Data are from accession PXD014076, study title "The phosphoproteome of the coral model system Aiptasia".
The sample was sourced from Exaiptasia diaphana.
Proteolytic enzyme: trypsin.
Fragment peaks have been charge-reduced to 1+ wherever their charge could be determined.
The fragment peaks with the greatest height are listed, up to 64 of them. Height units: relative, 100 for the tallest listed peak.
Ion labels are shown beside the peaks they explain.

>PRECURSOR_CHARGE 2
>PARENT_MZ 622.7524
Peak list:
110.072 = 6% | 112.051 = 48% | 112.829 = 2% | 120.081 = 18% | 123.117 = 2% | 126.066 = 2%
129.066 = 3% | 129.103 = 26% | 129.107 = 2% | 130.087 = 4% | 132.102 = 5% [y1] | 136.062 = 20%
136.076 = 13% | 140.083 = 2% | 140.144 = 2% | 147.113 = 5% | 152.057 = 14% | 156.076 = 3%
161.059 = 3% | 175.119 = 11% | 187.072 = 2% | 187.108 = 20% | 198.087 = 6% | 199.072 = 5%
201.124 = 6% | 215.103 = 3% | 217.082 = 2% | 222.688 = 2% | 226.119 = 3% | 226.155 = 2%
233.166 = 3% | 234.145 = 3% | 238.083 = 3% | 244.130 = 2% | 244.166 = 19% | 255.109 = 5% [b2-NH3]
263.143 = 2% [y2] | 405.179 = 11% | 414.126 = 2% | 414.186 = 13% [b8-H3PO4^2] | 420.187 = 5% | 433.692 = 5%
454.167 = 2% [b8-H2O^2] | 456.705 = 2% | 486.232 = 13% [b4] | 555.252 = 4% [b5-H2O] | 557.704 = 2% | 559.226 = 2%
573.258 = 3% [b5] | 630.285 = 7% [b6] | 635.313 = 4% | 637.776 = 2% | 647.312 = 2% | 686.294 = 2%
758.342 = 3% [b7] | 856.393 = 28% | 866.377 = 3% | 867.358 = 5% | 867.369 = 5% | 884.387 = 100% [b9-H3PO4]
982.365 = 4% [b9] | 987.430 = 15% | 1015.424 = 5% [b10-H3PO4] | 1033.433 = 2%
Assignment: DRVDSGQS[Phospho]GML [0.99]
Modifications: phosphorylation on S8
Theoretical neutral mass: 1243.4904 Da
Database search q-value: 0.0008
Precursor neutral mass: 1243.490 Da